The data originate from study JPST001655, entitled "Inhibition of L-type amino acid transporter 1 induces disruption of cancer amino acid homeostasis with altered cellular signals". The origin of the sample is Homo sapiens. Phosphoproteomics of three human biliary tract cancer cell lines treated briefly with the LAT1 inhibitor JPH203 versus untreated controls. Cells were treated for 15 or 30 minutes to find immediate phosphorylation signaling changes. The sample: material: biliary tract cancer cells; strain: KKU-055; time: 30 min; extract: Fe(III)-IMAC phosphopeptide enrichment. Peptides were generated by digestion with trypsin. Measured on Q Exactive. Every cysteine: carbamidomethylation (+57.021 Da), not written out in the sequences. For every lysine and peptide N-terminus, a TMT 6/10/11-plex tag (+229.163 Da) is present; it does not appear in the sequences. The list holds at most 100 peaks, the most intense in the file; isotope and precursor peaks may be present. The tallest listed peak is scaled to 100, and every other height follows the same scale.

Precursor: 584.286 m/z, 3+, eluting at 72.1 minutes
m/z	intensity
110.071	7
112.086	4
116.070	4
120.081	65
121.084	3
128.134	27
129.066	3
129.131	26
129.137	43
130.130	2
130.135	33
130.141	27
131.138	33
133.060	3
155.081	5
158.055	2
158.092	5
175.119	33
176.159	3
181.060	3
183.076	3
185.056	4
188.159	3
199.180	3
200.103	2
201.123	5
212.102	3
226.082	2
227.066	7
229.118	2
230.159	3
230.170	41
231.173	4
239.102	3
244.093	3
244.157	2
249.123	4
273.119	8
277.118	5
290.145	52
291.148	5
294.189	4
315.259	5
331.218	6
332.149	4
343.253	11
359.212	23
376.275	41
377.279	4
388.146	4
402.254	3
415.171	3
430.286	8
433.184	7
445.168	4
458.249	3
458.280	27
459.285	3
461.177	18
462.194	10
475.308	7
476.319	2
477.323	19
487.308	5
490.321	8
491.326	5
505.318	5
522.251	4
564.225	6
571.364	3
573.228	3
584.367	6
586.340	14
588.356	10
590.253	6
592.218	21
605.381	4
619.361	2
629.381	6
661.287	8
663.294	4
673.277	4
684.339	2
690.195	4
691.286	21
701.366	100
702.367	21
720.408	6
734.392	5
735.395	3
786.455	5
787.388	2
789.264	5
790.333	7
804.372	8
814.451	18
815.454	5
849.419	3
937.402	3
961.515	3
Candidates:
1. EVQDLFEAQGN(deam)DR [99%]
Modifications: deamidation on N11 | Molecular formula: C71[13C]4H116N19[15N]O28 | Calculated mass: 1749.8372 Da | Explained intensity: 67% | Bonds covered: 11 of 12 | Protein match: Protein unc-45 homolog A (UNC45A, Q9H3U1) | Protein positions: 807-819
Fragment assignments: 112.086 immonium R-17; 120.081 immonium F; 121.084 immonium F iso1; 128.134 tag reporter; 129.131 tag reporter; 129.137 tag reporter; 130.130 tag reporter; 130.135 tag reporter; 130.141 tag reporter; 131.138 tag reporter; 158.092 y1-17; 175.119 y1; 200.103 internal AQ; 201.123 internal DL-28; 229.118 internal DL; 230.170 whole tag; 231.173 whole tag iso1; 244.093 internal QD; 249.123 internal FE-28; 273.119 y2-17; 277.118 internal FE; 290.145 y2; 291.148 y2 iso1; 331.218 a1; 359.212 b1; 388.146 y3-17; 430.286 a2; 445.168 y4-17; 458.280 b2; 459.285 b2 iso1; 462.194 y4; 573.228 y5-17; 586.340 b3; 590.253 y5; 661.287 y6; 684.339 b4-17; 701.366 b4; 702.367 b4 iso1; 786.455 a5; 790.333 y7; 814.451 b5; 815.454 b5 iso1; 937.402 y8; 961.515 b6